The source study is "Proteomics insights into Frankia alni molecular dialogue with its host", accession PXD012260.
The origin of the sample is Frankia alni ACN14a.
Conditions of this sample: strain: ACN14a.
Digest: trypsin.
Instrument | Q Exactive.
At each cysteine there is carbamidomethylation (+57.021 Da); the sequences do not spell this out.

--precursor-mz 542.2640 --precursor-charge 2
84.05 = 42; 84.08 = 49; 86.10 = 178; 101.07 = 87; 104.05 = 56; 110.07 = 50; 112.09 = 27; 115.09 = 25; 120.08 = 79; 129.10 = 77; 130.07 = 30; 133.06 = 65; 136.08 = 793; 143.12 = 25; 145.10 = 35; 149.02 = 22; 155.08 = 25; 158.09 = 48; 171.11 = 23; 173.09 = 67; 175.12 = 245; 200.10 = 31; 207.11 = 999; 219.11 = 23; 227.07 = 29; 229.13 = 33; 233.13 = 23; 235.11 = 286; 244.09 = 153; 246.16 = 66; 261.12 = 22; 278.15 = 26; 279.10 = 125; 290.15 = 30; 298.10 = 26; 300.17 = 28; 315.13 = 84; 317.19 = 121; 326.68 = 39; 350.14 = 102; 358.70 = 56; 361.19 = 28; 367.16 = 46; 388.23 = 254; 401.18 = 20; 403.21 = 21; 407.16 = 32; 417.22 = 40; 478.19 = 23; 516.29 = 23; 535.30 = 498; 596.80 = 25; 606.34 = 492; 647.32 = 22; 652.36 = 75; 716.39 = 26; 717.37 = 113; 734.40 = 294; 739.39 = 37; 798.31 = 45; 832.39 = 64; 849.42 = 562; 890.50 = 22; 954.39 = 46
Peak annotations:
ion	m/z
imm. Q-NH3	84.05
imm. Q	101.07
imm. R-NH3	112.09
imm. F	120.08
imm. Y	136.08
y1-NH3	158.09
y1	175.12
int QA	200.10
a2	207.11
int AF	219.11
y2-NH3	229.13
b2	235.11
int DQ	244.09
y2	246.16
int YD	279.10
int AFA	290.15
y3-NH3	300.17
int DQA	315.13
y3	317.19
b3	350.14
y4	388.23
int YDQ	407.16
b4	478.19
y5	535.30
y6	606.34
y7-NH3	717.37
y7	734.40
y8-NH3	832.39
y8	849.42
Proposed peptides: {"AYDQAFAAAR": "firm"}
Mods: none | Elemental formula: C48H70N14O15 | Calculated mass: 1082.5145 Da | Precursor mass error: -1.0 ppm | Bonds covered: 8 of 9 | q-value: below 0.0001 | Protein's organism: Frankia alni | Precursor neutral mass: 1082.513 Da